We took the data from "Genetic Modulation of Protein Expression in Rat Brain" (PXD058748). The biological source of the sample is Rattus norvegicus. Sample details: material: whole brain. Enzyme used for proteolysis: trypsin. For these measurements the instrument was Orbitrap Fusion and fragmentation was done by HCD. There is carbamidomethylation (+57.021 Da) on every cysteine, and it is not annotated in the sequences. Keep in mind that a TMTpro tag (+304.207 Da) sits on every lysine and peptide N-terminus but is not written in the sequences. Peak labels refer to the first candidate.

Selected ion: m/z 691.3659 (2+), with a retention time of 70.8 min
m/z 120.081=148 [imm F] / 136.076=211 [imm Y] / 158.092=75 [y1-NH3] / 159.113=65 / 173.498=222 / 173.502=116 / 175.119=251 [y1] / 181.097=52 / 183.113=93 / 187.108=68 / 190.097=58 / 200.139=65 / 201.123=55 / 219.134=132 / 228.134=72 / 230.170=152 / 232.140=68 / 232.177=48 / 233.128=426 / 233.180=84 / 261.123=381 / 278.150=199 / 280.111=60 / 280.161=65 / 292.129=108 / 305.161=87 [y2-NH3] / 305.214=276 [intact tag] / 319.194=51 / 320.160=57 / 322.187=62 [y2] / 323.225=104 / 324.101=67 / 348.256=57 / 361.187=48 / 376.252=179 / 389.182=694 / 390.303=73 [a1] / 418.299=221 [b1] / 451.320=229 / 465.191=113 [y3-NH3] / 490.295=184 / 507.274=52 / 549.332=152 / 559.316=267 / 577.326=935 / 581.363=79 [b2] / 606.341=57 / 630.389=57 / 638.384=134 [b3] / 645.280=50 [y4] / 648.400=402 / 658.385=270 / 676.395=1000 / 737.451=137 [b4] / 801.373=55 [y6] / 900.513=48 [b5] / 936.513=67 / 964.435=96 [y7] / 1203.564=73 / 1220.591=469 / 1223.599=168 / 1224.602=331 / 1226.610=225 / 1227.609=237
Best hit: LYGVYCFR
Conf.: 99%
Theoretical neutral mass: 1380.7185 Da
Mass error: -0.9 ppm
Intensity explained: 19%
Bond coverage: 7 of 7
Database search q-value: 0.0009
Source protein: Hyaluronan and proteoglycan link protein 1 (Hapln1, P03994)
Protein's organism: Rattus norvegicus